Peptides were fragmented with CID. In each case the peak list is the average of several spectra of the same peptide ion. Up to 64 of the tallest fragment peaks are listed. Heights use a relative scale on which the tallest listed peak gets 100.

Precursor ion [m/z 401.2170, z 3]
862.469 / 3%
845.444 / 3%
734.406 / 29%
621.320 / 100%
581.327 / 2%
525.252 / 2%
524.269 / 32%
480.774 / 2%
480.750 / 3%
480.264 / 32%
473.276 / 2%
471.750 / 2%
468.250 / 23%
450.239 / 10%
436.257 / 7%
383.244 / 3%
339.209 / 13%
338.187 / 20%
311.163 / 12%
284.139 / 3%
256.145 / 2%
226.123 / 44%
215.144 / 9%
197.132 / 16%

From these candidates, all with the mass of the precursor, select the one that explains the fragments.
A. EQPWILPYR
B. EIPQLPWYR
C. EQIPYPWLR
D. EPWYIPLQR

The answer is B. Matched ions (b and y): 1 for A, 8 for B, 2 for C and 0 for D.

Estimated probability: 0.99
Assignments: 338.187: y2 +YR | 524.269: y3 +W | 621.320: y4 +P | 311.163: y4++ | 734.406: y5 +L | 862.469: y6 +Q | 480.264: y7++ +P | 468.250: b4 | 845.444: y6-NH3 | 471.750: y7-NH3++ | 450.239: b4-H2O | 215.144: a2 | 226.123: internal PQ | 256.145: internal PW-CO | 284.139: internal PW | 339.209: internal IPQ | 436.257: internal PQLP | 480.774: y7++ isotope